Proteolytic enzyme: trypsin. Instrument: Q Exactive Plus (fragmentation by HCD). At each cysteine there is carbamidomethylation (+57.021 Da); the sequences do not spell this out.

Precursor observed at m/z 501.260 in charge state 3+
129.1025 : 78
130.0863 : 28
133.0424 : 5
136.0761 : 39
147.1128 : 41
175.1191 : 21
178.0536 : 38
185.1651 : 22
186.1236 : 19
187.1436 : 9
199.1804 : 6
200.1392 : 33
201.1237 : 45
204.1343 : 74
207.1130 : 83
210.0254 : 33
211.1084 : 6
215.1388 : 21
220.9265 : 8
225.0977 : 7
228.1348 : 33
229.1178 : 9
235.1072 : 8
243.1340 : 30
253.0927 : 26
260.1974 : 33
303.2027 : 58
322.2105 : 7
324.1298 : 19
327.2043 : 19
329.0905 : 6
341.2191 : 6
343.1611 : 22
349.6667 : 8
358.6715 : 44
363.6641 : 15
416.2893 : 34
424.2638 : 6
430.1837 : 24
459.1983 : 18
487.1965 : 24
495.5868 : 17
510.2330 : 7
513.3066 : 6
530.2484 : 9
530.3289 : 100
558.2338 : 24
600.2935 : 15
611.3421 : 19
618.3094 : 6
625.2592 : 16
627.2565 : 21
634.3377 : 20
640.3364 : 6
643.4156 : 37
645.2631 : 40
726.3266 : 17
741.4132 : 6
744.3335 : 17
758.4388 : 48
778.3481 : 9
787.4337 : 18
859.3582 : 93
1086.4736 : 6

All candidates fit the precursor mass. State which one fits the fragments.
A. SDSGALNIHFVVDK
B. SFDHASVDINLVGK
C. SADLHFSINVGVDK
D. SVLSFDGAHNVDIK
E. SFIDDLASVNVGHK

Final answer: B, SFDHASVDINLVGK. b and y ions that find a matching peak: 1 for A, 18 for B, 1 for C, 2 for D and 3 for E.

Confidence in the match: 0.99
Ion assignments:
- 129.1025: y1-H2O
- 130.0863: y1-NH3
- 147.1128: y1
- 186.1236: y2-H2O
- 200.1392: IN-CO internal
- 201.1237: DI-CO internal
- 204.1343: y2
- 207.1130: a2
- 225.0977: DH-CO internal
- 228.1348: IN internal
- 229.1178: DI internal
- 235.1072: b2
- 253.0927: DH internal
- 303.2027: y3
- 322.2105: y6++
- 324.1298: DHA internal
- 327.2043: NLV internal
- 341.2191: INL internal
- 343.1611: DIN internal
- 363.6641: b7-H2O++
- 416.2893: y4
- 430.1837: b8++
- 459.1983: a4
- 487.1965: b4
- 495.5868: precursor-NH3+++
- 513.3066: y5-NH3
- 530.3289: y5
- 558.2338: b5
- 600.2935: b11++
- 627.2565: b6-H2O
- 634.3377: y12++
- 643.4156: y6
- 645.2631: b6
- 726.3266: b7-H2O
- 741.4132: y7-NH3
- 744.3335: b7
- 758.4388: y7
- 859.3582: b8
- 1086.4736: b10